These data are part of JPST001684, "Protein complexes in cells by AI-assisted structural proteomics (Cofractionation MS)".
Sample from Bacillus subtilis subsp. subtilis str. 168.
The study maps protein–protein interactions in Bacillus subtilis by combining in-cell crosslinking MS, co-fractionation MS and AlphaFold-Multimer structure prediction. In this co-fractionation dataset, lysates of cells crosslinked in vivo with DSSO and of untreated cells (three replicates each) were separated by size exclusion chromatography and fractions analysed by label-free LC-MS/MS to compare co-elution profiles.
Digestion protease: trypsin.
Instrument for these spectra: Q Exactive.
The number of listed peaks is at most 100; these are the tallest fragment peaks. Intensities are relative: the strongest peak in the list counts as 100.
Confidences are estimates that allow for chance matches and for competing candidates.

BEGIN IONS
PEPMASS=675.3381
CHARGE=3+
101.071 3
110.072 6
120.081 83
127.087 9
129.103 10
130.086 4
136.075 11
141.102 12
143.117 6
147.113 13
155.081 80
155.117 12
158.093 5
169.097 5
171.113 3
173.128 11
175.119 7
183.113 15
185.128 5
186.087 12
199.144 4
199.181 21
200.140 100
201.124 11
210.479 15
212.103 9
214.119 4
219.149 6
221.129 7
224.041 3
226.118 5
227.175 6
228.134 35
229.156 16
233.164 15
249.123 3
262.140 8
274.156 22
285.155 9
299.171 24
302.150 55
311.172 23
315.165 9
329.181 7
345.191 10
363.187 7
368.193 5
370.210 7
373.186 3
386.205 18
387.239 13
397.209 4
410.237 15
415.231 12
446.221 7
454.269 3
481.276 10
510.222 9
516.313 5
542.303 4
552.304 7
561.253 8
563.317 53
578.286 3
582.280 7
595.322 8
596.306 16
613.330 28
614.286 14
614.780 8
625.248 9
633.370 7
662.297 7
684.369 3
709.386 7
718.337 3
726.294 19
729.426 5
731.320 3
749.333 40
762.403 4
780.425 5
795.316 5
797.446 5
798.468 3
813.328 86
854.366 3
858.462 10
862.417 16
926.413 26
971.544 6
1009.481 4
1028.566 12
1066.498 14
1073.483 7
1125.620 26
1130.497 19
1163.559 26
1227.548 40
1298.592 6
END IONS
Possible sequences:
  NITVNAIAPGFISTDM(ox)TDK (99%)
Calculated mass: 2022.9932 Da
Precursor error: -0.4 ppm
Intensity explained: 73%
Bond coverage: 15 of 18
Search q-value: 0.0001
Protein: 3-oxoacyl-[acyl-carrier-protein] reductase FabG (fabG, P51831)
Observed mass: 2022.992 Da
Residues the ladder does not order: N1-I2, V4-A6
Fragment assignments: 120.081 = Imm-F; 127.087 = int(PG-CO); 129.103 = y1-H2O; 130.086 = y1-NH3; 141.102 = int(AP-CO); 147.113 = y1; 155.081 = int(PG); 158.093 = int(NA-CO); 169.097 = int(AP); 173.128 = int(TV-CO); 183.113 = int(TV-H2O); 185.128 = int(AI); 186.087 = int(NA); 200.140 = a2; 201.124 = int(TV); 214.119 = int(VN); 226.118 = int(APG); 228.134 = b2; 262.140 = y2; 285.155 = int(VNA); 299.171 = int(NAI); 302.150 = int(PGF); 311.172 = b3-H2O; 315.165 = int(TVN); 329.181 = b3; 363.187 = y3; 370.210 = int(NAIA); 373.186 = int(APGF); 386.205 = int(TVNA); 410.237 = b4-H2O; 415.231 = int(PGFI); 446.221 = y4-CH4SO; 510.222 = y4; 561.253 = y5-CH4SO; 582.280 = y11-CH4SO 2+; 595.322 = b6-H2O; 596.306 = b6-NH3; 613.330 = b6; 614.286 = y11 2+; 625.248 = y5; 662.297 = y6-CH4SO; 709.386 = b7-NH3; 726.294 = y6; 749.333 = y7-CH4SO; 780.425 = b8-NH3; 795.316 = y7-H2O; 797.446 = b8; 813.328 = y7; 862.417 = y8-CH4SO; 926.413 = y8; 1009.481 = y9-CH4SO; 1066.498 = y10-CH4SO; 1073.483 = y9; 1130.497 = y10; 1163.559 = y11-CH4SO; 1227.548 = y11; 1298.592 = y12